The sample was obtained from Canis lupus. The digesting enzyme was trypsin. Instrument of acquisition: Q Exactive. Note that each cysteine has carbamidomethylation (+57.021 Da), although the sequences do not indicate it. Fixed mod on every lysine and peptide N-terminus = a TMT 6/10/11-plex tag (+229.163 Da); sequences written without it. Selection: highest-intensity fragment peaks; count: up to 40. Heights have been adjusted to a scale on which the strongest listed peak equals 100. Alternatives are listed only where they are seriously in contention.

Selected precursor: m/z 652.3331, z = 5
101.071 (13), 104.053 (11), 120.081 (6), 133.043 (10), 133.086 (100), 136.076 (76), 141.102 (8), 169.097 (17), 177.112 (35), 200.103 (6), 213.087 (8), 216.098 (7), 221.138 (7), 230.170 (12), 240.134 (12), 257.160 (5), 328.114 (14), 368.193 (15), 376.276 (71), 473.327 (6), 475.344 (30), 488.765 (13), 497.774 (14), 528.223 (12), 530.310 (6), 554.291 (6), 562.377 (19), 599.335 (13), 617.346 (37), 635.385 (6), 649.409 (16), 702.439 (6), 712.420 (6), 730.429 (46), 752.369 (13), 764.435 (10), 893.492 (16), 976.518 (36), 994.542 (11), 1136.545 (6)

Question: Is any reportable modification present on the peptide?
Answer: No, nothing to report.

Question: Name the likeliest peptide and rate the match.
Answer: {"AATGSLYTMSSQLTLPAAQCPDDSSVK": "99%"}

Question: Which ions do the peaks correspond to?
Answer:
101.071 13 immonium Q
104.053 11 immonium M
120.081 6 ?
133.043 10 immonium C(cam)
133.086 100 ?
136.076 76 immonium Y
141.102 8 int PA-CO
169.097 17 int PA
177.112 35 ?
200.103 6 int AQ
213.087 8 int PD
216.098 7 int SQ
221.138 7 ?
230.170 12 tag ion
240.134 12 int PAA
257.160 5 ?
328.114 14 int PDD
368.193 15 int PAAQ
376.276 71 y(1)
473.327 6 ?
475.344 30 y(2)
488.765 13 y(7)(2+)
497.774 14 ?
528.223 12 int PAAQC
530.310 6 b(4)
554.291 6 ?
562.377 19 y(3)
599.335 13 b(5)-H2O
617.346 37 b(5)
635.385 6 ?
649.409 16 y(4)
702.439 6 a(6)
712.420 6 b(6)-H2O
730.429 46 b(6)
752.369 13 y(12)(2+)
764.435 10 y(5)
893.492 16 b(7)
976.518 36 y(7)
994.542 11 b(8)
1136.545 6 y(8)

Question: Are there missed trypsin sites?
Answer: No missed cleavages.

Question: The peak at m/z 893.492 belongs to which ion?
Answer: The signal at m/z 893.492 is annotated b(7): the first 7 residues (AATGSLY), charge 1+.

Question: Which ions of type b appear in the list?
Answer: b4, b5, b6, b7 and b8.

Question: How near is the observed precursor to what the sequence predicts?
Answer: The calculated m/z is 652.3345, so the error is -2.1 ppm.